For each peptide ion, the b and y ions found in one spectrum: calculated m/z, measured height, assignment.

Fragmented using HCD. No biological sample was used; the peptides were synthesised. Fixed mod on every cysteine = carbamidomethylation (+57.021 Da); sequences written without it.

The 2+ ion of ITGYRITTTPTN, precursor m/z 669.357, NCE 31
  (133.061, 12) "y1"
  (215.139, 10) "b2"
  (234.108, 13) "y2"
  (331.161, 76) "y3"
  (432.209, 6) "y4"
  (504.280, 1) "b9²⁺"
  (591.325, 6) "b5"
  (704.409, 4) "b6"
  (805.457, 9) "b7"
  (903.489, 2) "y8"
  (906.504, 14) "b8"
  (1007.552, 100) "b9"
  (1123.574, 16) "y10"
  (1205.652, 9) "b11"
  (1224.622, 8) "y11"

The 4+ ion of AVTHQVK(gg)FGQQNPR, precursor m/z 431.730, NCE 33
  (136.589, 6) "y2²⁺"
  (171.113, 24) "b2"
  (175.119, 42) "y1"
  (272.172, 100) "y2"
  (386.215, 58) "y3"
  (446.902, 9) "b11³⁺"
  (514.273, 71) "y4"
  (517.267, 9) "b13³⁺"
  (537.278, 14) "b5"
  (636.346, 23) "b6"
  (642.332, 26) "y5"
  (699.353, 71) "y6"
  (846.422, 46) "y7"

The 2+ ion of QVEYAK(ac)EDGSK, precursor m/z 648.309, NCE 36
  (147.113, 36) "y1"
  (228.134, 29) "b2"
  (234.145, 13) "y2"
  (291.166, 88) "y3"
  (353.174, 5) "y6²⁺"
  (357.177, 17) "b3"
  (381.195, 4) "b6²⁺"
  (388.693, 10) "y7²⁺"
  (406.193, 63) "y4"
  (470.225, 4) "y8²⁺"
  (535.236, 75) "y5"
  (705.341, 89) "y6"
  (776.378, 100) "y7"
  (939.442, 70) "y8"
  (1068.484, 77) "y9"
  (1167.553, 4) "y10"

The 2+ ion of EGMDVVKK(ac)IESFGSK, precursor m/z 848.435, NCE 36
  (147.113, 44) "y1"
  (187.071, 35) "b2"
  (234.145, 48) "y2"
  (291.166, 88) "y3"
  (318.112, 11) "b3"
  (433.139, 72) "b4"
  (438.235, 54) "y4"
  (525.267, 90) "y5"
  (532.207, 50) "b5"
  (533.301, 26) "y9²⁺"
  (582.835, 14) "y10²⁺"
  (631.276, 11) "b6"
  (632.369, 13) "y11²⁺"
  (654.309, 76) "y6"
  (689.882, 4) "y12²⁺"
  (755.403, 5) "y13²⁺"
  (759.371, 4) "b7"
  (767.393, 78) "y7"
  (783.913, 5) "y14²⁺"
  (929.476, 23) "b8"
  (937.499, 96) "y8"
  (1042.560, 9) "b9"
  (1065.594, 100) "y9"
  (1164.662, 72) "y10"
  (1263.731, 10) "y11"
  (1378.758, 12) "y12"